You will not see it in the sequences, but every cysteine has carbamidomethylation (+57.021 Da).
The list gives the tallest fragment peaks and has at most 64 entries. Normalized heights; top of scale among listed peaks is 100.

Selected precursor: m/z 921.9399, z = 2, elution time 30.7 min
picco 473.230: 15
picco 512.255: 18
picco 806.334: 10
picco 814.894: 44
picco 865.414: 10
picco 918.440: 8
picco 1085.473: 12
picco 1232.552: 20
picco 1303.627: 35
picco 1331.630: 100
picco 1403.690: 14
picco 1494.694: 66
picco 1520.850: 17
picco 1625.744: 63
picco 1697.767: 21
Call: (+42.01)-ATPGASSARDEFVYMAK
How sure: 0.99
PTMs: acetylation on the N-terminus
Elemental formula: C80H123N21O27S
Error: +1.9 ppm
Intensity explained: 84%
Bonds covered: 8 of 16
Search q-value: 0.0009
Precursor neutral mass: 1841.865 Da
Order not shown by the fragments: P3-A5, S6-E11, A16-K17
Identified fragments: 512.255 y4, 814.894 y15(2+), 865.414 y16(2+), 1085.473 b11, 1232.552 b12, 1303.627 a13, 1331.630 b13, 1403.690 y12, 1494.694 b14, 1625.744 b15

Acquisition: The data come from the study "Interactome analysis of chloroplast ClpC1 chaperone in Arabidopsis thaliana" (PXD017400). Taxonomy: Arabidopsis thaliana. Recorded for this sample: material: rosette leaf, StrepTactin affinity eluate. The enzyme used for digestion was trypsin. These spectra were measured on Q Exactive.